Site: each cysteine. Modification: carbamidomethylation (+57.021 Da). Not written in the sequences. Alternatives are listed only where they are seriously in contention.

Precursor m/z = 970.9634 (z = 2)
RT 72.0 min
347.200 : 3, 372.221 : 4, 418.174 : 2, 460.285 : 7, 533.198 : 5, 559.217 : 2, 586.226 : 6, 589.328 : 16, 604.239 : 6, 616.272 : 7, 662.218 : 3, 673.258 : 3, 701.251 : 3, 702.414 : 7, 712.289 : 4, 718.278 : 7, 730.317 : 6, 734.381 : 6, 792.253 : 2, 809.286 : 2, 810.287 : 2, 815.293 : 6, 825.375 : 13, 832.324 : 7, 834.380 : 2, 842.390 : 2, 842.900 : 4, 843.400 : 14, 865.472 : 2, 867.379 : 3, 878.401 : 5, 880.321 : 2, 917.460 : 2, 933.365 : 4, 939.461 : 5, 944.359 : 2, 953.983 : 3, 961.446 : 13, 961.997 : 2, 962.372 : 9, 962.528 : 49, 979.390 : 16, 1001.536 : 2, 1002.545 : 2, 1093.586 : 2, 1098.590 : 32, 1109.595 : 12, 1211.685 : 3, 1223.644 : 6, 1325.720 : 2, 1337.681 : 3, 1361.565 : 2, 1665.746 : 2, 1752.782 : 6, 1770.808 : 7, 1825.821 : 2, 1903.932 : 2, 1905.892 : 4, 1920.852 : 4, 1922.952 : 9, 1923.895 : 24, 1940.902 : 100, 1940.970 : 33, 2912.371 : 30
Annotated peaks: 347.200 -> y3 +TAR; 460.285 -> y4 +L; 589.328 -> y5 +E; 702.414 -> y6 +L; 865.472 -> y7 +Y; 962.528 -> y8 +P; 1109.595 -> y9 +F; 1223.644 -> y10 +N; 1337.681 -> y11 +N; 842.390 -> y14++ +CDA; 1770.808 -> y15 +S; 418.174 -> b4; 533.198 -> b5 +D; 604.239 -> b6 +A; 718.278 -> b7 +N; 832.324 -> b8 +N; 979.390 -> b9 +F; 1665.746 -> y14-H2O; 1752.782 -> y15-H2O; 586.226 -> b6-H2O; 701.251 -> b7-NH3; 815.293 -> b8-NH3; 962.372 -> b9-NH3; 1940.902 -> p
Call: VASCDANNFPYLELTAR
Confidence: high, 99%
Modifications: only the fixed ones
Chemical formula: C84H129N23O28S
Calculated mass: 1939.9098 Da
Explained intensity: 52%
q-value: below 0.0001
Further peaks fit a co-eluting peptide: QVDCLNLPPAVFTNPQK [z=2] - 372.221 -> y3; 616.272 -> b5; 730.317 -> b6; 734.381 -> y6; 843.400 -> b7; 1001.536 -> y9; 1098.590 -> y10; 1325.720 -> y12

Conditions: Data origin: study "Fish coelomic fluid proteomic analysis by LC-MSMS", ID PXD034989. Digested with trypsin. The mass spectrometer was timsTOF Pro.